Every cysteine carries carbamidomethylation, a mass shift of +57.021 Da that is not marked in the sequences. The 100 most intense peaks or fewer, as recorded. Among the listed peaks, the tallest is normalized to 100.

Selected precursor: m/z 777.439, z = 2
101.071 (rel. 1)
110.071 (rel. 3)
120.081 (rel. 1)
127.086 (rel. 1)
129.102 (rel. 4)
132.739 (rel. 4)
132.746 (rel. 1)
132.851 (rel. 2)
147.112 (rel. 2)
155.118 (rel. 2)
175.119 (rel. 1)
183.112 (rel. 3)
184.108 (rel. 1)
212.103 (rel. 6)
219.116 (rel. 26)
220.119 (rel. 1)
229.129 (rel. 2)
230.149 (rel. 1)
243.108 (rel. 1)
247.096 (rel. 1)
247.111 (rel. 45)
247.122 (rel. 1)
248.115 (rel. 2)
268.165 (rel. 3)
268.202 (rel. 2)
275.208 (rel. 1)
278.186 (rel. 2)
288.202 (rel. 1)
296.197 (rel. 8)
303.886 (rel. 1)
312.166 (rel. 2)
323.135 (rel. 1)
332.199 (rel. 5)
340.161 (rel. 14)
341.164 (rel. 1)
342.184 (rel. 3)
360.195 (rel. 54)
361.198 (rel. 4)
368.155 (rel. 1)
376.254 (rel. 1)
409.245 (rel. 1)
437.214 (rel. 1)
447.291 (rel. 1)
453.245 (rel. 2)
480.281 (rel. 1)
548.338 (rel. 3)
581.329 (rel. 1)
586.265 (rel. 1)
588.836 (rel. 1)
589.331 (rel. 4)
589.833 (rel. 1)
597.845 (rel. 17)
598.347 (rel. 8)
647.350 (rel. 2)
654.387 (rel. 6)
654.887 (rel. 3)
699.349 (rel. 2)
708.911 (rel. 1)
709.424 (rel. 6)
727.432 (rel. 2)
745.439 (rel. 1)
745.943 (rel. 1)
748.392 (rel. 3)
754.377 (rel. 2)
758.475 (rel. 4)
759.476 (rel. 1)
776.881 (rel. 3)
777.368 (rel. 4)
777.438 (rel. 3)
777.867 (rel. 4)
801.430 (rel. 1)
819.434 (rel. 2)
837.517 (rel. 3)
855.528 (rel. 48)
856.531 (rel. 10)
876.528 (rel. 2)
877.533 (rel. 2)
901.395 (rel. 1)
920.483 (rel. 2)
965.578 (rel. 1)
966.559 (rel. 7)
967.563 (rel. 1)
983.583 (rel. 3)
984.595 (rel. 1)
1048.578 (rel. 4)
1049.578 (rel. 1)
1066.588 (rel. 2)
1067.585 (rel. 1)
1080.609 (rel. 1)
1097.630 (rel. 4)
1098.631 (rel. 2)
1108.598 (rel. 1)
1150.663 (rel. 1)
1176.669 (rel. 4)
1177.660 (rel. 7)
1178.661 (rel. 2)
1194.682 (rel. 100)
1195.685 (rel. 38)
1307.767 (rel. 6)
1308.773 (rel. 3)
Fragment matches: y1 (147.11), y2 (275.21), y3 (376.25), y4 (447.29), y5 (548.34), y7 (758.48), y8 (855.53), y9 (983.58), y10 (1097.63), y11 (1194.68), y11 2+ (597.85), y12 (1307.77), y12 2+ (654.39), b2 (247.11), b3 (360.20), b6 (699.35), y1-H2O (129.10), y8-H2O (837.52), y9-H2O (965.58), y9-NH3 (966.56), y10-NH3 (1080.61), y11-H2O (1176.67), y11-NH3 (1177.66), y11-H2O 2+ (588.84), y11-NH3 2+ (589.33), b2-CH4SO (183.11), b3-CH4SO (296.20), b3-H2O (342.18), a2 (219.12), a3 (332.20), precursor-CH4SO 2+ (745.44), precursor 2+ (777.44), int. PN-CO (184.11), int. PN (212.10), int. TK (230.15), int. NQ (243.11), int. PNQ (340.16), int. PPLT (409.25), int. PNQP (437.21), int. IPNQ (453.25), int. PPLTA (480.28), int. PPLTAT (581.33), int. PNQPPL (647.35), immonium Q (101.07), a2 13C (220.12), b2 13C (248.12), int. PNQ 13C (341.16), b3 13C (361.20), y11-NH3 2+ 13C (589.83), y11 2+ 13C (598.35), y12 2+ 13C (654.89), precursor-CH4SO 2+ 13C (745.94), y7 13C (759.48), y8 13C (856.53), y9-NH3 13C (967.56), y9 13C (984.60), y10 13C (1098.63), y11-NH3 13C (1178.66), y11 13C (1195.69), y12 13C (1308.77)
Candidate: M(ox)VIPNQPPLTATKK (almost certain, 99%)
Chemical formula: C69H120N18O20S
Calculated monoisotopic mass: 1552.8647 Da
Bond coverage: 11 of 13
Species: Homo sapiens
Observed mass: 1552.863 Da
Order not fixed by the main ion series: M1-V2, P8-L9

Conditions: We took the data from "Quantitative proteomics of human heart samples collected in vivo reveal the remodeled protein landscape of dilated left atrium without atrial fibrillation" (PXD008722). The sample comes from Homo sapiens. Sample conditions: material: right atrium biopsy; clinical group: mitral valve regurgitation; fraction: 5. For digestion, trypsin was used. The measurements used Q Exactive as the mass spectrometer and HCD for fragmentation.